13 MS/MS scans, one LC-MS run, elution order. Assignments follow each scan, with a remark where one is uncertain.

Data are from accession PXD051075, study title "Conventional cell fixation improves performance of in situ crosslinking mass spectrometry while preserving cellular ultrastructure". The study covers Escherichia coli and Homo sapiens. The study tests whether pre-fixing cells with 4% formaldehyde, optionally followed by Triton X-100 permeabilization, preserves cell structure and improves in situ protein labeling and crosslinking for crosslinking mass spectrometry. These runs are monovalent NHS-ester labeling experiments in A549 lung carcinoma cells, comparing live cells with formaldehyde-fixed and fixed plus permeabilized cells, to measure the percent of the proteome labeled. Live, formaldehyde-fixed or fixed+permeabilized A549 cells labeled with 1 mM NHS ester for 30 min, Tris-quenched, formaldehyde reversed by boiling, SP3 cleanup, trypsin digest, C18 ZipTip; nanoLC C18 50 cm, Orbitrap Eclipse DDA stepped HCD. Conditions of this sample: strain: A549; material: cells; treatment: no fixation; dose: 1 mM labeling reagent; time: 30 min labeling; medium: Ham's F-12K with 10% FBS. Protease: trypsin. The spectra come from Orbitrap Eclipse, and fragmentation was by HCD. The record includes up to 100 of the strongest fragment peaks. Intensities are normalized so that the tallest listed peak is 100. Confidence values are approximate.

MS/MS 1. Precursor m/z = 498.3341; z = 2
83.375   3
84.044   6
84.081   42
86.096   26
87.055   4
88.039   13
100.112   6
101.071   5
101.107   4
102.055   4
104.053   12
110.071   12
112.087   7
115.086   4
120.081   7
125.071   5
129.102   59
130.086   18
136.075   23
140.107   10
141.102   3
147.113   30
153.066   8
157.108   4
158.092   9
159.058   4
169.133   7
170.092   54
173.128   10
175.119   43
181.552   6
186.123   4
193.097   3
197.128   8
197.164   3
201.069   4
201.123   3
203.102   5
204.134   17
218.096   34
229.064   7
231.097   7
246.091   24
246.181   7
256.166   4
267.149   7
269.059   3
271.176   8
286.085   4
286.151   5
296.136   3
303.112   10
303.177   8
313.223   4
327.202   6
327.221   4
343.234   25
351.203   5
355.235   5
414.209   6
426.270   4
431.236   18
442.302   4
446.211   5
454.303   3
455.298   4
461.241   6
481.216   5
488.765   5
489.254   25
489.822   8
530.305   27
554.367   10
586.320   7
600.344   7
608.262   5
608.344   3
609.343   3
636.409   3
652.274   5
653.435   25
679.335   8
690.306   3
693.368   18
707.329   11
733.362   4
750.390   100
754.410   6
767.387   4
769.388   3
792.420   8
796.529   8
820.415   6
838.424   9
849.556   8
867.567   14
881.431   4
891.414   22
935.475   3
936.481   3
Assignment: KAAK[Propionyl]VVPVK [fairly confident, 90%]
Modified residues: propionylation on K4 | Precursor mass error: -0.3 ppm | Explained intensity: 25% | Backbone bonds with an ion: 8 of 8 | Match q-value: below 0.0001 | Measured neutral mass: 994.654 Da | Residues the ladder does not order: none
Annotated peaks: imm. K-NH3 84.081; a_1 101.107; y_1-H2O 129.102; y_1-NH3 130.086; y_1 147.113; y_2 246.181; b_3 271.176; b_6^2 327.221; y_3 343.234; y_4 442.302; b_4 455.298; parent-NH3^2 489.822; b_5 554.367; b_6-NH3 636.409; b_6 653.435; y_7 796.529; b_8 849.556; y_8 867.567

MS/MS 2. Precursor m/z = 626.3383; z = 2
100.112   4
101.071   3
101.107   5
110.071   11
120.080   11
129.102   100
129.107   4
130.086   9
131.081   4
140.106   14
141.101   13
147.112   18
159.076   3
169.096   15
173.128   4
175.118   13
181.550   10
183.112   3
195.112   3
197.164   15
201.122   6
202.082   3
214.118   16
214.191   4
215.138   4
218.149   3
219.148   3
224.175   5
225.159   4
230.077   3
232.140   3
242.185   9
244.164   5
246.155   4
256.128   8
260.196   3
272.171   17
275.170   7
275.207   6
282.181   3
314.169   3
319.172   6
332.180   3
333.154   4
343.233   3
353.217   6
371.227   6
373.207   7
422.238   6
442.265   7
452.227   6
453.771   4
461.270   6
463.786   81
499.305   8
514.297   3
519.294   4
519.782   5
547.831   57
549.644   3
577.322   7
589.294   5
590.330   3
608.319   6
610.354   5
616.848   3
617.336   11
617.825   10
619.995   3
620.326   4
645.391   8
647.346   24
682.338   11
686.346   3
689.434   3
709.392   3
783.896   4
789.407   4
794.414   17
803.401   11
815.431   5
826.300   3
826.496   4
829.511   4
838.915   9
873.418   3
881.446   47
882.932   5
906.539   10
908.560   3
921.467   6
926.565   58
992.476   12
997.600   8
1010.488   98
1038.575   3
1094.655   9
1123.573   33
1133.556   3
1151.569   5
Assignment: KIESFGSK[Propionyl]SGR [fairly confident, 90%]
Modified residues: propionylation on K8 | Precursor mass error: +0.1 ppm | Explained intensity: 31% | Backbone bonds with an ion: 9 of 10 | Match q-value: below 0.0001 | Measured neutral mass: 1250.662 Da | Residues the ladder does not order: S7-K8
Annotated peaks: a_1 101.107; imm. F 120.080; y_1 175.118; a_2 214.191; b_2-H2O 224.175; b_2-NH3 225.159; y_2 232.140; b_2 242.185; y_3 319.172; a_3 343.233; b_3-H2O 353.217; b_3 371.227; y_5 590.330; parent-H2O^2 617.336; parent-NH3^2 617.825; y_6 647.346; y_7 794.414; y_8 881.446; y_9-H2O 992.476; y_9 1010.488; y_10 1123.573

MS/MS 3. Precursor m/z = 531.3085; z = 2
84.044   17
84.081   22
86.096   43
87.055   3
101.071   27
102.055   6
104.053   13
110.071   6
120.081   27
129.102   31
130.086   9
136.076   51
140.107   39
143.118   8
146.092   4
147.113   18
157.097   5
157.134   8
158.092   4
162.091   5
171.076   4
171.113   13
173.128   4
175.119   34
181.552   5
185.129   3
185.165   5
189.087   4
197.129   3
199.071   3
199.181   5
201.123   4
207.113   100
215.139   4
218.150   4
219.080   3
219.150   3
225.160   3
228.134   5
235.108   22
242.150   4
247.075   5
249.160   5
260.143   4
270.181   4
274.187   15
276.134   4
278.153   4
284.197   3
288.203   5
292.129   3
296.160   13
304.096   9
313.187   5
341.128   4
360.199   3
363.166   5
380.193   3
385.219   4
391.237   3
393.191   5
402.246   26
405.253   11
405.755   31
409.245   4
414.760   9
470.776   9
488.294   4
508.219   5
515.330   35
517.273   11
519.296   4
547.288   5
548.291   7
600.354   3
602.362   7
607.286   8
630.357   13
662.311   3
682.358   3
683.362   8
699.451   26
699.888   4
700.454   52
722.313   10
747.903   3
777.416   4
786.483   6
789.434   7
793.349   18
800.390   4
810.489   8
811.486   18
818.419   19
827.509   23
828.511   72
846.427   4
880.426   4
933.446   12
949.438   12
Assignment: SFQK[Propionyl]IQVR [fairly confident, 90%]
Modified residues: propionylation on K4 | Precursor mass error: -0.5 ppm | Explained intensity: 35% | Backbone bonds with an ion: 6 of 7 | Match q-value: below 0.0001 | Measured neutral mass: 1060.602 Da | Residues the ladder does not order: S1-F2
Annotated peaks: imm. Q-NH3 84.044; imm. L/I 86.096; imm. Q 101.071; imm. F 120.081; y_1-NH3 158.092; y_1 175.119; a_2 207.113; b_2 235.108; y_2 274.187; b_3 363.166; y_3-NH3 385.219; y_3 402.246; y_4 515.330; a_4 519.296; b_4 547.288; y_5 699.451; y_6-NH3 810.489; y_6 827.509

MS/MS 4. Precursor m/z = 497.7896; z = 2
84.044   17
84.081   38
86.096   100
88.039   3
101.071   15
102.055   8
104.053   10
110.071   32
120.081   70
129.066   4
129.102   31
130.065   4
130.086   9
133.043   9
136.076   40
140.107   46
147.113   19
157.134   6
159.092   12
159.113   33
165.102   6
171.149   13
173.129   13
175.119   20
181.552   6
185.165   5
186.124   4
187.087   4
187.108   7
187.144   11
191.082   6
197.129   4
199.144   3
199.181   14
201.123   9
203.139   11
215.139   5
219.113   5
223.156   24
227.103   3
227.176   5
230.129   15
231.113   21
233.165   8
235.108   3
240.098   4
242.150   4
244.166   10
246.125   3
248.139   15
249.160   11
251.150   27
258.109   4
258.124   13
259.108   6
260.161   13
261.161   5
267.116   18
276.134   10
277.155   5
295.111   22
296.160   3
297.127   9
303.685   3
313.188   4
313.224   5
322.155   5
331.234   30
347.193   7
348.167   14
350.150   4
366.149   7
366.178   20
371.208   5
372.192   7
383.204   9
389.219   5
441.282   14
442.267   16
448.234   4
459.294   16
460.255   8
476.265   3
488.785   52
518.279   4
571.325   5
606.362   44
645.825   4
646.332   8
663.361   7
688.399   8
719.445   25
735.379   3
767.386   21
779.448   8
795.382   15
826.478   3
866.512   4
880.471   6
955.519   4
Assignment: QFLFQK[Propionyl]K [fairly confident, 90%]
Modified residues: propionylation on K6 | Precursor mass error: -0.1 ppm | Explained intensity: 44% | Backbone bonds with an ion: 6 of 6 | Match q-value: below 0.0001 | Measured neutral mass: 993.565 Da | Residues the ladder does not order: none
Annotated peaks: imm. Q-NH3 84.044; imm. K-NH3 84.081; imm. L/I 86.096; a_1 101.071; imm. F 120.081; y_1-H2O 129.102; y_1-NH3 130.086; y_1 147.113; a_2 248.139; b_2-H2O 258.124; b_2-NH3 259.108; b_2 276.134; y_4^2 303.685; y_2-H2O 313.224; y_2 331.234; b_3-H2O 371.208; b_3-NH3 372.192; b_3 389.219; y_3-H2O 441.282; y_3-NH3 442.267; y_3 459.294; int FQK[Propionyl] 460.255; parent-H2O^2 488.785; b_4-H2O 518.279; y_4 606.362; b_5-H2O 646.332; y_5 719.445; y_6 866.512

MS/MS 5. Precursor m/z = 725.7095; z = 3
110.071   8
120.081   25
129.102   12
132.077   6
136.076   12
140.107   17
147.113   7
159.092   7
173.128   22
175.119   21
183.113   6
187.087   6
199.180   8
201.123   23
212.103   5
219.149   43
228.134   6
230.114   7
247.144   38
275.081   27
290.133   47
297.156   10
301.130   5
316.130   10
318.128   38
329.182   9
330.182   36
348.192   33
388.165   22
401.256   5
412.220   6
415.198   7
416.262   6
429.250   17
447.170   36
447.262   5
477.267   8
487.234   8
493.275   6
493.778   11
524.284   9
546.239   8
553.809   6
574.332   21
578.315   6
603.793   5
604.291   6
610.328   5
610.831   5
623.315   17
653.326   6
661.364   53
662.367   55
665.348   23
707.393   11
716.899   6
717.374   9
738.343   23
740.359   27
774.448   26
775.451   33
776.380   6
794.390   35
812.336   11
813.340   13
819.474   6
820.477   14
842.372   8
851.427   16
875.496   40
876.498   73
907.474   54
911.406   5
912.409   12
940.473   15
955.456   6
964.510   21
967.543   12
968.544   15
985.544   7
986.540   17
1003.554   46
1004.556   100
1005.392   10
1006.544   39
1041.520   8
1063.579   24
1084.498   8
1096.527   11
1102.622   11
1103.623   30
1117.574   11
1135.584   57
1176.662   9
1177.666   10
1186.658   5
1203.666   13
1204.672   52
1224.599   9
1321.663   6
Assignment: LTGLHK[Propionyl]M[Oxidation]WEVLESTTQTK picked at isotope +1 [tentative, 40%]
Measured neutral mass: 2174.107 Da (M+1 peak)
Annotated peaks: imm. H 110.071; y_1-H2O 129.102; y_1 147.113; imm. W 159.092; y_4 477.267; y_5 578.315; y_6 665.348; y_7-H2O 776.380; y_7 794.390; y_8 907.474; y_9 1006.544; y_10-H2O 1117.574; y_10 1135.584; y_11 1321.663

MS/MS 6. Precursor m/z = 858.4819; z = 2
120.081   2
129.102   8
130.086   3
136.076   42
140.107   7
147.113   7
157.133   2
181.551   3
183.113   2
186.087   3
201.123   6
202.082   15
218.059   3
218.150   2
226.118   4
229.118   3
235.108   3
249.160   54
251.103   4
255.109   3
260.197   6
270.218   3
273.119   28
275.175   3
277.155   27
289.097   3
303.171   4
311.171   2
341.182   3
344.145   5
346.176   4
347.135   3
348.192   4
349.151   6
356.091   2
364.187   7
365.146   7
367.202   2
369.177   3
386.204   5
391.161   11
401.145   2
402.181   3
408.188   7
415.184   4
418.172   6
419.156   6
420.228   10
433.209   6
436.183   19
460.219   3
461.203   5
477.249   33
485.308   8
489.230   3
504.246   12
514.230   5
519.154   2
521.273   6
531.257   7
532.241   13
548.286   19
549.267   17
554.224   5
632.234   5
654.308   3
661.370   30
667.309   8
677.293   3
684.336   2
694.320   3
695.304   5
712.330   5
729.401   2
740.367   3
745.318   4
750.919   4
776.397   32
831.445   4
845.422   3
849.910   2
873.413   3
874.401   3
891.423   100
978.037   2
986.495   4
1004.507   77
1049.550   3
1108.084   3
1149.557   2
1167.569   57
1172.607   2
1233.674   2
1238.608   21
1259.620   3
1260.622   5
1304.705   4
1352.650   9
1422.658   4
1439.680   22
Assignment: KSPVAK[Propionyl]DVDLEFLAK [doubtful, 30%]; KSPVAKDVDLEFLAK[Propionyl] [doubtful, 10%]
Localization is not certain.
Measured neutral mass: 1714.949 Da
Annotated peaks for the first candidate: imm. F 120.081; y_1-H2O 129.102; y_1-NH3 130.086; y_1 147.113; y_2-NH3 201.123; y_2 218.150; y_13^2 750.919; y_9 1049.550; y_10 1233.674; y_11 1304.705

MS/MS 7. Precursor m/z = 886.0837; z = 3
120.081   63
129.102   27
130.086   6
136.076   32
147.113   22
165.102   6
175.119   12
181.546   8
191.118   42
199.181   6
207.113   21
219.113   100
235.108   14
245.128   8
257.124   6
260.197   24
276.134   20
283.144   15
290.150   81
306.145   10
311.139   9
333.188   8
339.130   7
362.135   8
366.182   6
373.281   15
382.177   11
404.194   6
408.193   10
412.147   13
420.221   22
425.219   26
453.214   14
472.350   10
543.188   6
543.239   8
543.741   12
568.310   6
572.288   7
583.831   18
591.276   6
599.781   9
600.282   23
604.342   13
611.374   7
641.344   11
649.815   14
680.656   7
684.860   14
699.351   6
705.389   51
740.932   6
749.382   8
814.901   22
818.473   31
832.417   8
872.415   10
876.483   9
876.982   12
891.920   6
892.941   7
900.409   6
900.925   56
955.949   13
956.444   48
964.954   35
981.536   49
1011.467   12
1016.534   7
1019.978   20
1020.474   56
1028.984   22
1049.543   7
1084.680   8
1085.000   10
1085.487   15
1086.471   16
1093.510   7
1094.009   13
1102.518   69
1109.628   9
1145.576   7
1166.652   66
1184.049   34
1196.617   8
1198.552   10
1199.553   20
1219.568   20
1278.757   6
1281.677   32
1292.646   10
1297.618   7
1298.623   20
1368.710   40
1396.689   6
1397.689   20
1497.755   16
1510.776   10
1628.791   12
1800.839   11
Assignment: FAAYFQQGDMESNGK[Carbamidomethyl]YITKSGTR [doubtful, 35%]; FAAYFQQGDMESNGKYITK[Carbamidomethyl]SGTR [doubtful, 35%]
Localization is not certain.
Measured neutral mass: 2655.229 Da
Annotated peaks for the first candidate: imm. F 120.081; imm. Y 136.076; y_1 175.119; a_2 191.118; int AY-CO 207.113; b_2 219.113; int AY 235.108; int QQ 257.124; int FQ 276.134; int YF-CO 283.144; b_3 290.150; int AAY 306.145; int YF 311.139; y_3 333.188; int AYF 382.177; int FQQ 404.194; y_4 420.221; a_4 425.219; b_4 453.214; b_5 600.282; y_11^2 641.344; y_12^2 684.860; y_13^2 749.382; y_14^2 814.901; y_15^2 872.415; y_16-H2O^2 891.920; y_16^2 900.925; y_17-H2O^2 955.949; y_17-NH3^2 956.444; y_17^2 964.954; y_18-H2O^2 1019.978; y_18-NH3^2 1020.474; y_18^2 1028.984; y_19-H2O^2 1093.510; y_19-NH3^2 1094.009; y_19^2 1102.518; y_20^2 1184.049; y_21^2 1219.568; y_11 1281.677; y_12 1368.710; y_13 1497.755; y_14 1628.791; y_16 1800.839

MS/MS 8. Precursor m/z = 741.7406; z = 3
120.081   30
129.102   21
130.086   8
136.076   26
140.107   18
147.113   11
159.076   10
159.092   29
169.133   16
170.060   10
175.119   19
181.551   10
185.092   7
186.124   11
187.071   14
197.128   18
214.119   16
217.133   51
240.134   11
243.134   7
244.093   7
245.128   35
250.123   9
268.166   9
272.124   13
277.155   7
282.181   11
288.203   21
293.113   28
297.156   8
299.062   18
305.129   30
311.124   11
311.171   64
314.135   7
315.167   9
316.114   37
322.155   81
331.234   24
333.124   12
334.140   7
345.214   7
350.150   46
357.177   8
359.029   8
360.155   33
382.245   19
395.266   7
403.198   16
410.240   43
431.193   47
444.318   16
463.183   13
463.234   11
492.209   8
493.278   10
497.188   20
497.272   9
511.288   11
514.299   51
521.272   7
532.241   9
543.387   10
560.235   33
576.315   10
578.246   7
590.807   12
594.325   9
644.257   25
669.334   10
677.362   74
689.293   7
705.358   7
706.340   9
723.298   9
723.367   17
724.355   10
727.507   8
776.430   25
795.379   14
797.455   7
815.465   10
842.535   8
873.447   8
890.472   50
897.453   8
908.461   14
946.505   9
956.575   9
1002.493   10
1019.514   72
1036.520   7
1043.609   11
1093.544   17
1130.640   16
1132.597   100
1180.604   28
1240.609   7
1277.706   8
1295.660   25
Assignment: EKPLALYMFSSNDK[Propionyl]VIK[Propionyl]K [tentative, 40%]
Measured neutral mass: 2222.200 Da
Annotated peaks: imm. F 120.081; y_1-H2O 129.102; y_1-NH3 130.086; imm. Y 136.076; y_1 147.113; b_2-H2O 240.134; y_2 331.234; y_3 444.318; y_4 543.387; b_10^2 590.807; y_5 727.507; b_7-H2O 797.455; b_7 815.465; y_6 842.535; b_8 946.505; y_7 956.575; y_8 1043.609; y_9 1130.640; b_10 1180.604; y_10 1277.706

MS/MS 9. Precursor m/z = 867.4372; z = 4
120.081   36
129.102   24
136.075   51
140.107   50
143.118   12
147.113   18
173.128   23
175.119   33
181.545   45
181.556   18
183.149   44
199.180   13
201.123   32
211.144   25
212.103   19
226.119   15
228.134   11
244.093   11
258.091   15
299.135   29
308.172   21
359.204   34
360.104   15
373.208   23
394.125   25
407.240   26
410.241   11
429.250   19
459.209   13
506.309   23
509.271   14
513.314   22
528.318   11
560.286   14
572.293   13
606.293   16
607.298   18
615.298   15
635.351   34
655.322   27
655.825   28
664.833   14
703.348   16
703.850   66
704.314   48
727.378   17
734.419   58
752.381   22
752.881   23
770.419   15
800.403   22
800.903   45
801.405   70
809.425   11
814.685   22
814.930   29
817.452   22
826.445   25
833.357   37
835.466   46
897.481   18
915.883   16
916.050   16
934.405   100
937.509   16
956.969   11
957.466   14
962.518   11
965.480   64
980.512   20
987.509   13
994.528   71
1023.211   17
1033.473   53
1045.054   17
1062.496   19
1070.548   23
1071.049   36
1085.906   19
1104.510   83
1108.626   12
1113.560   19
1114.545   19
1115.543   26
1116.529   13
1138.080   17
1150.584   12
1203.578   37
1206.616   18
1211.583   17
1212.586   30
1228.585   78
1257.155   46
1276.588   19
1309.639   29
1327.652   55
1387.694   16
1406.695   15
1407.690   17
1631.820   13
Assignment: GLHVVEVTYDDVPIPNSPFK[Propionyl]VAVTEGC[Carbamidomethyl]QPSR [fairly confident, 90%]
Modified residues: propionylation on K20 and carbamidomethylation on C27 | Precursor mass error: -1.2 ppm | Explained intensity: 58% | Backbone bonds with an ion: 20 of 30 | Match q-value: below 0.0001 | Measured neutral mass: 3465.720 Da | Residues the ladder does not order: G1-H3, Y9-D10, P13-I14, P15-S17, P18-F19, G26-Q28, P29-S30
Annotated peaks: imm. F 120.081; imm. Y 136.075; a_2 143.118; int VT-CO 173.128; y_1 175.119; int PI-CO 183.149; int VT 201.123; int PI 211.144; int PN 212.103; int QP 226.119; int PNS 299.135; b_3 308.172; y_3 359.204; int YDD 394.125; b_4 407.240; int PFK[Propionyl] 429.250; b_5 506.309; int PIPNS 509.271; int PFK[Propionyl]V 528.318; b_6 635.351; b_12-H2O^2 655.322; b_12-H2O^2 isotope 655.825; b_13-H2O^2 703.850; y_6 704.314; int PNSPFK[Propionyl] 727.378; b_7 734.419; b_8-H2O 817.452; y_7 833.357; b_8 835.466; y_8 934.405; y_17-NH3^2 956.969; y_17-NH3^2 isotope 957.466; y_17^2 965.480; b_9-H2O 980.512; y_9 1033.473; y_19^2 1070.548; y_19^2 isotope 1071.049; y_10 1104.510; b_10 1113.560; y_11 1203.578; b_11 1228.585; b_12-H2O 1309.639; b_12 1327.652; y_12 1387.694; b_13-H2O 1406.695; y_25-H2O^2 1407.690; y_14 1631.820

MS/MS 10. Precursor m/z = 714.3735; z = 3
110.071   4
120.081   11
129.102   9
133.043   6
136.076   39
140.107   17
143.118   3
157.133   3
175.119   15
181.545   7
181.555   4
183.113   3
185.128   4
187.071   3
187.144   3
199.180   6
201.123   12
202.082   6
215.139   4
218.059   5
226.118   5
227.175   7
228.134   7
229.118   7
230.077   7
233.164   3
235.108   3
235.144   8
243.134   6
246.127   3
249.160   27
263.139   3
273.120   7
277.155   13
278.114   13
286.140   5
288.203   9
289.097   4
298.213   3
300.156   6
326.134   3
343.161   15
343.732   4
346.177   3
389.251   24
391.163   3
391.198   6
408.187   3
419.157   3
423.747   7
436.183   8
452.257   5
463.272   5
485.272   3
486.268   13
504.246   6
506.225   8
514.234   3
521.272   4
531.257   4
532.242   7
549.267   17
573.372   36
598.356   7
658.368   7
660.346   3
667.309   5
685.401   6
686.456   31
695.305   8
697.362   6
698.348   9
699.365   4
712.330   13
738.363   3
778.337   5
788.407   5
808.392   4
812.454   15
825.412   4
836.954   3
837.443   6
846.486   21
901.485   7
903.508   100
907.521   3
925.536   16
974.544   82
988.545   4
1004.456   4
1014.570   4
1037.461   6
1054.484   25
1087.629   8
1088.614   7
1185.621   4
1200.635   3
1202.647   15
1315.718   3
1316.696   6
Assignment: LYSNAYLNDLAGC[Carbamidomethyl]IK[Propionyl]TLR [fairly confident, 90%]
Modified residues: carbamidomethylation on C13 and propionylation on K15 | Precursor mass error: -0.0 ppm | Explained intensity: 70% | Backbone bonds with an ion: 14 of 17 | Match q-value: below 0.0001 | Measured neutral mass: 2140.099 Da | Residues the ladder does not order: L1-Y2, S3-A5
Annotated peaks: imm. C(cam) 133.043; imm. Y 136.076; int LA-CO 157.133; y_1 175.119; int LA 185.128; int TL-CO 187.144; int DL-CO 201.123; int SN 202.082; int TL 215.139; int GC[Carbamidomethyl] 218.059; int LN 228.134; int DL 229.118; int ND 230.077; int AY 235.108; a_2 249.160; int SNA 273.120; b_2 277.155; y_2 288.203; int AGC[Carbamidomethyl] 289.097; int IK[Propionyl] 298.213; int DLA 300.156; int LND 343.161; y_5^2 343.732; b_3-H2O 346.177; y_3 389.251; int YLN 391.198; y_6^2 423.747; int YSNA 436.183; y_7^2 452.257; int YLND 506.225; a_5 521.272; b_5-H2O 531.257; b_5-NH3 532.242; b_5 549.267; y_4 573.372; y_5 686.456; b_6-NH3 695.305; b_6 712.330; y_13-NH3^2 788.407; b_7-NH3 808.392; b_7 825.412; y_6 846.486; y_7 903.508; y_8 974.544; b_9-NH3 1037.461; b_9 1054.484; y_9 1087.629; y_10-NH3 1185.621; y_10 1202.647; y_11 1316.696

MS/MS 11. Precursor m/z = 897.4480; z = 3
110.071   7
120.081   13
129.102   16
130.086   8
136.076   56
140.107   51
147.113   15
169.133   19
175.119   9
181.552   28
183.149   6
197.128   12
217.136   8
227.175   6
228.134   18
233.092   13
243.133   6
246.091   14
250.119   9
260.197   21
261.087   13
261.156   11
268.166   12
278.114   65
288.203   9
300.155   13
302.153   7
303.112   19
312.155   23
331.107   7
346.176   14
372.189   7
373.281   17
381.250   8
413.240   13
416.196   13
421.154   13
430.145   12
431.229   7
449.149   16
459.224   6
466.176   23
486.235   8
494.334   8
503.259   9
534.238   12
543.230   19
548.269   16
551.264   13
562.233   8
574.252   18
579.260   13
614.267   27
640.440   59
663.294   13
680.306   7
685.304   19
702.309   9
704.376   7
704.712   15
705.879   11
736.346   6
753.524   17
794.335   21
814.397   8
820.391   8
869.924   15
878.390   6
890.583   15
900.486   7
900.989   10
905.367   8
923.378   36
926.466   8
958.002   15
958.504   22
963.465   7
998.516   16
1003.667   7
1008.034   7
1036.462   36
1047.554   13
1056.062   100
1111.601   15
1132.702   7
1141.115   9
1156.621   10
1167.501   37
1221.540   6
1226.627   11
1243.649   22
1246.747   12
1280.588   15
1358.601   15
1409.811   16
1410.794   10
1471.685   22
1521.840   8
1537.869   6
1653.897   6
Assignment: LNVTEQEK[Propionyl]IDK[Propionyl]LMIEMDGTENK [fairly confident, 90%]
Modified residues: propionylation on K8 and propionylation on K11 | Precursor mass error: +1.2 ppm | Explained intensity: 20% | Backbone bonds with an ion: 14 of 21 | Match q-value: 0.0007 | Measured neutral mass: 2689.322 Da | Residues the ladder does not order: L1-N2, V3-E7, G18-E20
Annotated peaks: y_1-H2O 129.102; y_1-NH3 130.086; y_1 147.113; b_2 228.134; y_2 261.156; y_3-H2O 372.189; y_5 548.269; y_6 663.294; b_11^2 705.879; y_7 794.335; b_7 814.397; y_8-H2O 905.367; y_8 923.378; b_8 998.516; y_9 1036.462; b_9 1111.601; y_10 1167.501; b_10 1226.627; y_11 1280.588

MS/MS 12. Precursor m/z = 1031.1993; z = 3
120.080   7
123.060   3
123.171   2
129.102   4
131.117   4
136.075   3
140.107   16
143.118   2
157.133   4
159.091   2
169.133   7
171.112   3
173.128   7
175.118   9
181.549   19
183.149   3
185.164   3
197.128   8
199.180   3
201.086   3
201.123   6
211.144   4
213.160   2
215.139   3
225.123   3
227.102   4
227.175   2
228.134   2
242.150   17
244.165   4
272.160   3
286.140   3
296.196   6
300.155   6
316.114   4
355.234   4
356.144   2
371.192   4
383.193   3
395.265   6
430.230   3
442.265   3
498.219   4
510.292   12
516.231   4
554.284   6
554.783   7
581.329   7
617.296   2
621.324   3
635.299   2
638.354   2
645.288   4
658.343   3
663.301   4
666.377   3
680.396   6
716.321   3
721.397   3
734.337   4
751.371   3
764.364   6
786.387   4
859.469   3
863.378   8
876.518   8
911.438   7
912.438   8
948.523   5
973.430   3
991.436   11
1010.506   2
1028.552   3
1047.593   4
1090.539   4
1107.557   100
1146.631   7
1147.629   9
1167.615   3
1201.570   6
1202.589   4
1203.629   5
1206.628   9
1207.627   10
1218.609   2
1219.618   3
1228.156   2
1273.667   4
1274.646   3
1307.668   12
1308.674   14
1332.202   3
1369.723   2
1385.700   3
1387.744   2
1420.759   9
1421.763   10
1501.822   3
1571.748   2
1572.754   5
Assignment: SLAEDFAEQPIK[Propionyl]DAVITVPVFFNQAER picked at isotope +1 [fairly confident, 90%]
Modified residues: propionylation on K12 | Explained intensity: 68% | Backbone bonds with an ion: 19 of 26 | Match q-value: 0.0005 | Measured neutral mass: 3090.576 Da (M+1 peak) | Residues the ladder does not order: S1-L2, E4-D5, P10-I11, D13-A14, N23-E26
Annotated peaks: imm. F 120.080; int AV-CO 143.118; int VP-CO 169.133; int AV 171.112; a_2 173.128; y_1 175.118; int PI-CO 183.149; int VI-CO 185.164; int VP 197.128; int AE 201.086; b_2 201.123; int PI 211.144; int VI 213.160; int IT 215.139; a_3 244.165; b_3 272.160; int DAV 286.140; int VPV 296.196; int K[Propionyl]D 300.155; int AED 316.114; int K[Propionyl]DA 371.192; b_4-H2O 383.193; int PIK[Propionyl] 395.265; b_5-H2O 498.219; int PIK[Propionyl]D 510.292; b_5 516.231; y_9^2 554.284; y_9^2 isotope 554.783; int PIK[Propionyl]DA 581.329; y_5 617.296; b_6-H2O 645.288; b_6 663.301; int PIK[Propionyl]DAV 680.396; b_7-H2O 716.321; b_7 734.337; y_6 764.364; b_14^2 786.387; b_8 863.378; y_7 911.438; y_7 isotope 912.438; b_9-H2O 973.430; b_9 991.436; y_8 1010.506; y_9-NH3 1090.539; y_9 1107.557; b_11 1201.570; y_10 1206.628; y_10 isotope 1207.627; y_11 1307.668; y_11 isotope 1308.674; b_12 1385.700; y_12 1420.759; y_12 isotope 1421.763; y_13-H2O 1501.822; b_14 1571.748; b_14 isotope 1572.754

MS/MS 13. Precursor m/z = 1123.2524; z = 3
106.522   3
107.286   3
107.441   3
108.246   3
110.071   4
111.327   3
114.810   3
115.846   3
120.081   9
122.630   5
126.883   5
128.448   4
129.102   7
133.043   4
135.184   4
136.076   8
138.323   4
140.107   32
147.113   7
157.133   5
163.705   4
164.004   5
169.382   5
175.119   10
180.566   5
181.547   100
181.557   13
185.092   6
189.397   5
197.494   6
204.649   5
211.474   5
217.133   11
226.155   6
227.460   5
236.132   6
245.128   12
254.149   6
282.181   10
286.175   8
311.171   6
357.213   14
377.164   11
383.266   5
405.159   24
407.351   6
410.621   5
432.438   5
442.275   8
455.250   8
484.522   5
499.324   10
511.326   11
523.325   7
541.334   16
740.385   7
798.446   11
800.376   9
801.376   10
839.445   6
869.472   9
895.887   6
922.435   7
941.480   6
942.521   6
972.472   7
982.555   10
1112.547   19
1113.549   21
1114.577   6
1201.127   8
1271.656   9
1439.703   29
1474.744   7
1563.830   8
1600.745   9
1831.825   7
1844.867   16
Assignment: TALALAIAQELGSK[Propionyl]VPFC[Carbamidomethyl]PMVGSEVYSTEIK picked at isotope +2 [tentative, 40%]
Measured neutral mass: 3366.735 Da (M+2 peak)
Annotated peaks: imm. F 120.081; y_1-H2O 129.102; imm. C(cam) 133.043; imm. Y 136.076; y_1 147.113; b_3 286.175; b_4 357.213; int PFC[Carbamidomethyl] 405.159; b_6-H2O 523.325; b_6 541.334; y_6 740.385; y_14^2 800.376; y_7 839.445; y_16^2 922.435; b_10 982.555; y_10 1112.547; y_10 isotope 1113.549; y_13 1439.703